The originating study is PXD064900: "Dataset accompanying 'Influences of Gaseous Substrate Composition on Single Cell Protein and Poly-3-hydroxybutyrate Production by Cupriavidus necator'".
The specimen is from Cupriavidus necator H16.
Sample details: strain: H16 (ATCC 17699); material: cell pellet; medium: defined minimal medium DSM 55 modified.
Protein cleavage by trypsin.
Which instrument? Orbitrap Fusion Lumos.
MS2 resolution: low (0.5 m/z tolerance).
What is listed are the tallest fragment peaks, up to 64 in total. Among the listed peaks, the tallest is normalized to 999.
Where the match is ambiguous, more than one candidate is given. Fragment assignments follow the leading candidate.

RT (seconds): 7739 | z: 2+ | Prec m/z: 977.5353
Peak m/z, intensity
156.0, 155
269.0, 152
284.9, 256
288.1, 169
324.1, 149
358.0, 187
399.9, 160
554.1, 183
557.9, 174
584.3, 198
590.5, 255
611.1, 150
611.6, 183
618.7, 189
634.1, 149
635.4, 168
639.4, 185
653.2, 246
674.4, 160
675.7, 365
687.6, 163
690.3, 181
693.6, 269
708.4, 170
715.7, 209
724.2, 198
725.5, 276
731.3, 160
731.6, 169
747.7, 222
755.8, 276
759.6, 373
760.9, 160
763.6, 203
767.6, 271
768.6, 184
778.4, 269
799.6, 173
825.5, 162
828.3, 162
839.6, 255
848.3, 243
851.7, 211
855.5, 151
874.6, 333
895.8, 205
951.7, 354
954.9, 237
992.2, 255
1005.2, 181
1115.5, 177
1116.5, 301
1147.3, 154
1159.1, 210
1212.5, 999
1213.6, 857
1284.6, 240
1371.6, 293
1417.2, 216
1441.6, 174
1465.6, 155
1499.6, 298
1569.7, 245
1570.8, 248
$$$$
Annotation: 731.6 [y(6)] | 1115.5 [y(10)] | 1212.5 [y(11)] | 1441.6 [y(14)] | 1569.7 [y(16)] | 584.3 [b(7)] | 839.6 [b(10)] | 653.2 [b(8)-18] | 1213.6 [y(11) isotope] | 1570.8 [y(16) isotope]
Ranking: {"IGLTAGASAPEALAQSIVER": "very likely, 90%"}
Intensity explained: 24%
Bonds covered: 6 of 19
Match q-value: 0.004
Source protein: 4-hydroxy-3-methylbut-2-enyl diphosphate reductase (ispH, A0AAE6DGV6)
Protein positions: 268-287
Stretches of unproven order: I1-T4, A5-G6, S8-A9, E11-A14, Q15-R20